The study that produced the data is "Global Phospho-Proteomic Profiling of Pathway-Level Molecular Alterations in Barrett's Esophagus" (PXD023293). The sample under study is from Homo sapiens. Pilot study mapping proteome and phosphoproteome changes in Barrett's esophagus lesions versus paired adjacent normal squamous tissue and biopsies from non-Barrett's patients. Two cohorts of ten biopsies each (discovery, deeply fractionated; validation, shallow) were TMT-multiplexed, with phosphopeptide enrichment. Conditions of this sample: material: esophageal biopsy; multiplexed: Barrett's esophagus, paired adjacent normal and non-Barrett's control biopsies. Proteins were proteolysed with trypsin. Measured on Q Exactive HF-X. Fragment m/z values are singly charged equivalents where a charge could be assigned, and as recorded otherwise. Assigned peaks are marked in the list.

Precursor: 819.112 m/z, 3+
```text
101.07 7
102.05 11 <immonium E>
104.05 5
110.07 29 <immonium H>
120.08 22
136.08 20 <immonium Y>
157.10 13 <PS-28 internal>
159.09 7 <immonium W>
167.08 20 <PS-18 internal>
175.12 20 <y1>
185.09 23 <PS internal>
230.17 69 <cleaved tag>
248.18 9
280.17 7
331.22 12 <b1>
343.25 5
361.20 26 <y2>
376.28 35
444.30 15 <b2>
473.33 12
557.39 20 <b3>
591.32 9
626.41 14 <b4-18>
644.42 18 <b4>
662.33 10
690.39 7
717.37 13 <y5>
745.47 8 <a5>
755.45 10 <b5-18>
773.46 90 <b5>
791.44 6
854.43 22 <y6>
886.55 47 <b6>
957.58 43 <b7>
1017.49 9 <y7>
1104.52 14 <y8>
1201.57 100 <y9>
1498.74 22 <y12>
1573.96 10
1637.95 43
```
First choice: (+229.16)-TILSELAPSLPSYHNLEWR
Match probability: 99%
Monoisotopic mass: 2454.3110 Da | Cleavages seen: 14 of 18 | Source protein: COMM domain-containing protein 2 (COMMD2, Q86X83) | Protein's organism: Homo sapiens | Precursor neutral mass: 2454.314 Da | Stretches of unproven order: P8-L10, N15-E17